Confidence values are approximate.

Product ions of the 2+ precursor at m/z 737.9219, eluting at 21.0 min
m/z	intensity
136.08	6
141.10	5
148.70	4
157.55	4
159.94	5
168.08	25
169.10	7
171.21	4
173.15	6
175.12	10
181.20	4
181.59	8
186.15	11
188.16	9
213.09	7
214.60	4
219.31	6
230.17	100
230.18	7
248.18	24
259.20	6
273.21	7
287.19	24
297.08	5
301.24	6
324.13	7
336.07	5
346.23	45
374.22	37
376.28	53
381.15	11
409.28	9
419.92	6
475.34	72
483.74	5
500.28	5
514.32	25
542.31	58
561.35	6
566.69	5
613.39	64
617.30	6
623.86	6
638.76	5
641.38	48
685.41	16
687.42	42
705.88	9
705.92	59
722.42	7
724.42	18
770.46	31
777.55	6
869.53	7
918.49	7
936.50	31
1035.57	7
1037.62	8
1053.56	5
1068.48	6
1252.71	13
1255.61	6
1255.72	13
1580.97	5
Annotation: 376.28 = y1; 475.34 = y2; 687.42 = y4; 287.19 = b1; 374.22 = b2; 542.31 = b4; 641.38 = b5; 770.46 = y5-CH4SO; 869.53 = y6-CH4SO; 1037.62 = y8-CH4SO; 724.42 = b6-CH4SO; 936.50 = b8-CH4SO; 1035.57 = b9-CH4SO; 259.20 = a1; 346.23 = a2; 514.32 = a4; 613.39 = a5; 705.92 = precursor-CH4SO++; 230.17 = cleaved tag
Sequence: [TMT6plex]-GSPAVM[Oxidation]PDVK[TMT6plex]
Confidence in the match: 99%
Elemental formula: C59[13C]8H113N13[15N]2O19S
Mass error: +1.7 ppm
Matched intensity: 68%
Backbone bonds with an ion: 7 of 9
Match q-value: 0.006
Measured neutral mass: 1473.829 Da
Residues the ladder does not order: P3-A4, P7-D8

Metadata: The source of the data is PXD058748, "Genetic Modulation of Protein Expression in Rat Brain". Sample source (organism): Rattus norvegicus. Sample details: material: whole brain. Digestion protease: trypsin. Acquisition: HCD on Orbitrap Fusion.